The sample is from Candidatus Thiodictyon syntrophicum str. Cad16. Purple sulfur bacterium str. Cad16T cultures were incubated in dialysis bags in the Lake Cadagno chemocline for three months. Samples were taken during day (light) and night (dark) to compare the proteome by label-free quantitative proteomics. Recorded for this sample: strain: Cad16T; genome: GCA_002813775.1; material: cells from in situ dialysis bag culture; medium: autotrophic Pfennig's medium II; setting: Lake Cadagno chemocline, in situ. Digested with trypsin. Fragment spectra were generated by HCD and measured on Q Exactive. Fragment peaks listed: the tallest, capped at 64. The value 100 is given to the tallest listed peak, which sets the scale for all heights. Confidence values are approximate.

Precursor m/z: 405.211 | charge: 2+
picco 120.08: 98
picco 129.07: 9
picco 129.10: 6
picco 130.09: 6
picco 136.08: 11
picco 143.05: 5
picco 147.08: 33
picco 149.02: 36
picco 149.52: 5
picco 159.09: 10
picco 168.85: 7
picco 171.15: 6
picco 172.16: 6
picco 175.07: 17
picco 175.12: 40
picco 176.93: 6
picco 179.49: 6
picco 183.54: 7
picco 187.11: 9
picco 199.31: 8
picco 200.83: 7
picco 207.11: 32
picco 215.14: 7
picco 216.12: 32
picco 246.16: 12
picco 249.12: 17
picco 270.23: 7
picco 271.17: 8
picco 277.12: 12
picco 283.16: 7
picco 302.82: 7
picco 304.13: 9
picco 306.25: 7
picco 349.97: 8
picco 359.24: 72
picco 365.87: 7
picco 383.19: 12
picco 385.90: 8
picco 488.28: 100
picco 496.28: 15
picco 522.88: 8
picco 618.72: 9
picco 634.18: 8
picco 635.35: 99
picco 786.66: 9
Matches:
#1 SSFELAR (confidence 0.99)
Formula: C35H56N10O12
Species: Candidatus Thiodictyon
Measured neutral mass: 808.407 Da
Order not fixed by the main ion series: none
Fragment assignments: y1+ +R = 175.12, y2+ +A = 246.16, y3+ +L = 359.24, y4+ +E = 488.28, y5+ +F = 635.35, b2+ +SS = 175.07, b3-H2O+ = 304.13, a2+ = 147.08, FE-CO internal = 249.12, FE internal = 277.12, immonium F = 120.08